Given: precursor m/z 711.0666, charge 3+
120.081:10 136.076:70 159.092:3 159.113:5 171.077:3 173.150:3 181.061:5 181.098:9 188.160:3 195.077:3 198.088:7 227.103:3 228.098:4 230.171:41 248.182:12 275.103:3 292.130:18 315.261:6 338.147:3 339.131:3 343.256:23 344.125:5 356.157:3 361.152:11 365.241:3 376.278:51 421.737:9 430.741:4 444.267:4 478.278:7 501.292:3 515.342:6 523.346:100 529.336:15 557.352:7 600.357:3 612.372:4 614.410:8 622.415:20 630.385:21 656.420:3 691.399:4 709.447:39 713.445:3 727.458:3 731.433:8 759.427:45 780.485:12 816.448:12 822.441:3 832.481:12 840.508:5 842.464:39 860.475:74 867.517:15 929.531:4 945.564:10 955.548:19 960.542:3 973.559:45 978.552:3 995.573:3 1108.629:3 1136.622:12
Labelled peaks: imm F = 120.081, imm Y = 136.076, imm W = 159.092, whole tag = 230.171, int YQ = 292.130, a1 = 315.261, b1 = 343.256, y1 = 376.278, y2 = 523.346, b2 = 529.336, b3-H2O = 612.372, y3 = 622.415, b3 = 630.385, y4 = 709.447, a4 = 731.433, b4 = 759.427, y5 = 780.485, a5 = 832.481, b5-H2O = 842.464, b5 = 860.475, y6 = 867.517, a6 = 945.564, b6-H2O = 955.548, b6 = 973.559, y7-NH3 = 978.552, y7 = 995.573, a7 = 1108.629, b7 = 1136.622
Candidate: [TMT6plex]-LWTETIYQSASVFK[TMT6plex] (very high)
Mods: a TMT 6/10/11-plex tag on the N-terminus and a TMT 6/10/11-plex tag on K14
Chemical formula: C95[13C]8H157N19[15N]2O27
Precursor error: +0.6 ppm
Explained intensity: 80%
Backbone bonds with an ion: 13 of 13
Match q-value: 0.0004
From protein: SEC14-like protein 1 (Sec14l1, A6HL08)
Order not shown by the fragments: none

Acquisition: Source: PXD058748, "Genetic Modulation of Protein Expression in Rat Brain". Taxonomy: Rattus norvegicus. Enzyme: trypsin. The spectra come from Orbitrap Fusion, and fragmentation was by HCD.